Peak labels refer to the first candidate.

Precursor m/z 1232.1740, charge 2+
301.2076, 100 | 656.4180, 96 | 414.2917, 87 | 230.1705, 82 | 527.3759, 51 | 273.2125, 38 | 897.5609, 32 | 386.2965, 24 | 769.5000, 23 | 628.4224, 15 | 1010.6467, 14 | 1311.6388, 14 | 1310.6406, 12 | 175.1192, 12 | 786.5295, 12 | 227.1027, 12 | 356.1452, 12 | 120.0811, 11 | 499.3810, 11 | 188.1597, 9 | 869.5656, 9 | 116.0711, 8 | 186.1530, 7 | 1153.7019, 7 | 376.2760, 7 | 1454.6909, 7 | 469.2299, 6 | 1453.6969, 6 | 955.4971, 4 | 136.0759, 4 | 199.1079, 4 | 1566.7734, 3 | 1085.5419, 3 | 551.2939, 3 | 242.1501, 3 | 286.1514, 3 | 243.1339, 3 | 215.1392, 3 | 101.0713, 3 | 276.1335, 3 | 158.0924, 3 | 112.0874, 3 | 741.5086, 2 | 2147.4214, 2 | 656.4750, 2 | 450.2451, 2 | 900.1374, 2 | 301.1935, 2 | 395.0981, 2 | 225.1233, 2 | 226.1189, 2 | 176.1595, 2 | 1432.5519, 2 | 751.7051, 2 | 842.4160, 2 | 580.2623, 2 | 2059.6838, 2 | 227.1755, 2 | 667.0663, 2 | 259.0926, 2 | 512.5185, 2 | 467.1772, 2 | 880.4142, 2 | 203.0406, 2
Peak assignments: 175.1192 -> y1, 450.2451 -> y3, 551.2939 -> y4, 842.4160 -> y6, 955.4971 -> y7, 1310.6406 -> y10, 1453.6969 -> y11, 1566.7734 -> y12, 301.2076 -> b1, 414.2917 -> b2, 527.3759 -> b3, 656.4180 -> b4, 769.5000 -> b5, 897.5609 -> b6, 1010.6467 -> b7, 1153.7019 -> b8, 158.0924 -> y1-17, 286.1514 -> y2-17, 273.2125 -> a1, 386.2965 -> a2, 499.3810 -> a3, 628.4224 -> a4, 741.5086 -> a5, 869.5656 -> a6, 199.1079 -> internal PE-28, 215.1392 -> internal LE-28, 225.1233 -> internal LE-18, 227.1027 -> internal PE, 227.1755 -> internal LL, 242.1501 -> internal LQ, 243.1339 -> internal LE, 259.0926 -> internal EE, 276.1335 -> internal FQ, 356.1452 -> internal PEE, 469.2299 -> internal PEEL, 101.0713 -> immonium Q, 112.0874 -> immonium R-17, 120.0811 -> immonium F, 136.0759 -> immonium Y, 230.1705 -> intact tag, 1311.6388 -> y10 M+1, 1454.6909 -> y11 M+1
Candidates, best first:
* [+229.1629]-ALLELQLE[+14.0157]PEELYQTFQR (toss-up)
* [+229.1629]-ALLELQLE[+14.0157]PEEIYQTFQR (toss-up)
The I/L forms fit the peaks equally well.

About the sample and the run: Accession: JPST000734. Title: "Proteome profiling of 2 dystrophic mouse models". The biological material was derived from Mus musculus. Proteolysis was carried out with trypsin. Tandem mass spectra were obtained on Q Exactive by means of HCD fragmentation.